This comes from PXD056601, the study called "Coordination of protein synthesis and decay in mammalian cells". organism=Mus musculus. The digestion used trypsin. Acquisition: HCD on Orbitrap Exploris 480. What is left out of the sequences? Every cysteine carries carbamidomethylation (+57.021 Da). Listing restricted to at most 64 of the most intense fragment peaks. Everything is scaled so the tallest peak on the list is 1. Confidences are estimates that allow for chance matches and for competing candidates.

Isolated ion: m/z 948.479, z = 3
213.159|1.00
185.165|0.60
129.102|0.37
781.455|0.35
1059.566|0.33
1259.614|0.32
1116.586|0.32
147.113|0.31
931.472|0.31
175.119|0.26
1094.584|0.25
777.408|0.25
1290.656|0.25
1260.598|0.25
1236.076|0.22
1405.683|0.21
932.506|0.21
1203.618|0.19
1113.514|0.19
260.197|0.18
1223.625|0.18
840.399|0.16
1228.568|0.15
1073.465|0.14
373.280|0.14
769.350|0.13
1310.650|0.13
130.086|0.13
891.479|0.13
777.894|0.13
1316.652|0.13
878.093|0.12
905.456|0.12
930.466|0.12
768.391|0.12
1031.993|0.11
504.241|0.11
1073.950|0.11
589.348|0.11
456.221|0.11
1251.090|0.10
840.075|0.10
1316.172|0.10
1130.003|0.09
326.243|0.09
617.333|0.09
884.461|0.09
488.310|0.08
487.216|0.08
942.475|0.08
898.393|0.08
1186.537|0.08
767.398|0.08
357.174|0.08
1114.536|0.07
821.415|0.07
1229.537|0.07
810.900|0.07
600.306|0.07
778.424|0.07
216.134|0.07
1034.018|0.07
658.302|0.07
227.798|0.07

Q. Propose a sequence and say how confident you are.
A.
* LVIPSRDPTDESKDSSGPANSTTDLLK (0.99)

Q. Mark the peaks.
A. [(129.102, "y1-H2O"), (130.086, "y1-NH3"), (147.113, "y1"), (185.165, "a2"), (213.159, "b2"), (216.134, "internal SK"), (260.197, "y2"), (326.243, "b3"), (373.280, "y3"), (456.221, "internal PSRD"), (488.310, "y4"), (589.348, "y5"), (658.302, "internal PTDESK"), (767.398, "y15^2"), (768.391, "b14-H2O^2"), (781.455, "b7"), (810.900, "y16^2"), (891.479, "y8"), (942.475, "precursor-H2O^3"), (1031.993, "y20^2"), (1034.018, "b20^2"), (1059.566, "y10"), (1094.584, "b10"), (1116.586, "y11"), (1203.618, "y12"), (1223.625, "b11"), (1236.076, "b24^2"), (1251.090, "y24-NH3^2"), (1259.614, "y24^2"), (1290.656, "y13"), (1310.650, "b12"), (1405.683, "y14")]

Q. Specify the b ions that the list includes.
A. b2, b3, b7, b10, b11, b12, b20 and b24.

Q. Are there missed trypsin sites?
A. Cleavage was missed after R6 and K13, for a total of 2.

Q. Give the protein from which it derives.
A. Tensin-1 (Tns1, E9Q0S6), residues 1721 to 1747.